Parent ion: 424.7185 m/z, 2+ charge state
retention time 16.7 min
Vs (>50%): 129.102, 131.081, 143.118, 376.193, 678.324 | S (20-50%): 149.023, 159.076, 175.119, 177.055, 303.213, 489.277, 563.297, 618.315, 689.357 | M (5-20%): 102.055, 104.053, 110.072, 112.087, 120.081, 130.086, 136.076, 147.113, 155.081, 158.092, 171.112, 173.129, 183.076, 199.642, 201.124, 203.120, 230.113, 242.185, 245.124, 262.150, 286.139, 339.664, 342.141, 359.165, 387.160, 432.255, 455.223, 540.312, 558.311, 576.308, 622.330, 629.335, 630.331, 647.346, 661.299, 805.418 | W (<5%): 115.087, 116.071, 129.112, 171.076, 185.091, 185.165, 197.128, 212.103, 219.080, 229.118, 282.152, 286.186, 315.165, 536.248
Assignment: GIDMEKR [good, 95%]
Mods: none
Calculated mass: 847.4222 Da
Precursor mass error: +0.3 ppm
Bonds covered: 5 of 6
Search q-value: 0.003
Taxon: Homo sapiens
Neutral mass: 847.422 Da
Residues the ladder does not order: G1-I2
Fragment assignments:
- y(1), 175.119
- y(2), 303.213
- y(3), 432.255
- y(4), 563.297
- y(4)²⁺, 282.152
- y(5), 678.324
- y(5)²⁺, 339.664
- b(2), 171.112
- b(3), 286.139
- y(1)-NH3, 158.092
- y(2)-NH3, 286.186
- y(5)-NH3, 661.299
- a(2), 143.118
- imm. E, 102.055
- imm. M, 104.053
- imm. R-NH3, 112.087
- imm. R, 129.112

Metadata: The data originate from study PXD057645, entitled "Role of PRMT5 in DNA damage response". The sample material stems from Homo sapiens. Recorded for this sample: treatment: untreated. Protein cleavage by trypsin. Data were collected with HCD fragmentation on Orbitrap Exploris 240.